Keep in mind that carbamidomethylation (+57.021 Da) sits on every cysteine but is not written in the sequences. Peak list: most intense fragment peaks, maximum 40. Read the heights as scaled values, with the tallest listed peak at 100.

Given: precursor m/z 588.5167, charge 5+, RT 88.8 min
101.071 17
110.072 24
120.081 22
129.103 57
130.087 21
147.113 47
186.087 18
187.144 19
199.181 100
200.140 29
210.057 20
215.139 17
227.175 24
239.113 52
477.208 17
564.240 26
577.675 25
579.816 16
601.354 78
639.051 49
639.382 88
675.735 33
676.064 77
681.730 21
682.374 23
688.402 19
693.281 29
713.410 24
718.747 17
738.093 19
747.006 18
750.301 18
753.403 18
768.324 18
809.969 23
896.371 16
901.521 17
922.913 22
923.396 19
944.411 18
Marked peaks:
147.11,y1
688.40,y11++
577.68,y14+++
901.52,y15++
601.35,y15+++
639.05,y16+++
681.73,y17+++
768.32,b7
896.37,b8
129.10,y1-H2O
130.09,y1-NH3
477.21,b4-H2O
564.24,b5-H2O
693.28,b6-H2O
750.30,b7-H2O
215.14,a2
101.07,imm(Q)
110.07,imm(H)
639.38,y16+++ isotope
Sequences that fit:
* ELHDSEGQQLALNKEIM(+15.99)ILKDKLEK: 0.90
Modifications: oxidation on M17
Molecular formula: C127H216N34O43S
Precursor mass error: -0.3 ppm
Matched intensity: 50%
Cleavages seen: 7 of 24
Protein match: Serine/threonine-protein kinase MRCK alpha (CDC42BPA, Q5VT25)
Organism: Homo sapiens
Precursor neutral mass: 2937.547 Da

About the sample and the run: Origin (species): Homo sapiens. Digested with trypsin. Frag. method: HCD.